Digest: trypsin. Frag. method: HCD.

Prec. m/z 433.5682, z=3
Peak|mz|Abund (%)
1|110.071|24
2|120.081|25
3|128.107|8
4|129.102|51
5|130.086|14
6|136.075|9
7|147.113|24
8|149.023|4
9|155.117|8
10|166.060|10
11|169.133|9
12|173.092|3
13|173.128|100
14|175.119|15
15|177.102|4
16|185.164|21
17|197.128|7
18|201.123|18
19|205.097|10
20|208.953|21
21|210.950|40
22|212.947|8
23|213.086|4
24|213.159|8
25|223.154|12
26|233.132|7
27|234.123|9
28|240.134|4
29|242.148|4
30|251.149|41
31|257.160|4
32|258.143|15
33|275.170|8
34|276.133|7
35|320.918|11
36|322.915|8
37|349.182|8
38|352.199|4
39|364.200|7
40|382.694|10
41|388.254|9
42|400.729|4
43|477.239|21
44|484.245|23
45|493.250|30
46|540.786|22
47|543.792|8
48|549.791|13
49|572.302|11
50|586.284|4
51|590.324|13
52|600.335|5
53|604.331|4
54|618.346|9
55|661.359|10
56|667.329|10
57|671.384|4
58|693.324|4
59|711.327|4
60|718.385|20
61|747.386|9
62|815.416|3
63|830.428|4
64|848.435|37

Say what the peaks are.
* 147.113 = y1 +K
* 275.170 = y2 +Q
* 388.254 = y3 +I
* 618.346 = y5 +TE
* 747.386 = y6 +E
* 848.435 = y7 +T
* 493.250 = y8(2+) +H
* 549.791 = y9(2+) +L
* 201.123 = b2 +TV
* 129.102 = y1-H2O
* 130.086 = y1-NH3
* 257.160 = y2-H2O
* 258.143 = y2-NH3
* 600.335 = y5-H2O
* 830.428 = y7-H2O
* 484.245 = y8-H2O(2+)
* 540.786 = y9-H2O(2+)
* 590.324 = y10-H2O(2+)
* 173.128 = a2
* 185.164 = internal-VL-CO
* 213.159 = internal-VL
* 223.154 = internal-LH-CO
* 242.148 = internal-IQ
* 251.149 = internal-LH
* 352.199 = internal-LHT
* 110.071 = immonium H

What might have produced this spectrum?
TVLHTETEIQK (confident, 99%)

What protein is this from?
Guanine nucleotide exchange protein SMCR8 (SMCR8, Q8TEV9), residues 207 to 217.

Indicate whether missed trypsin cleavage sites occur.
None present.

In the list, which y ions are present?
y1, y2, y3, y5, y6, y7, y8 and y9.

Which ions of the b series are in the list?
b2.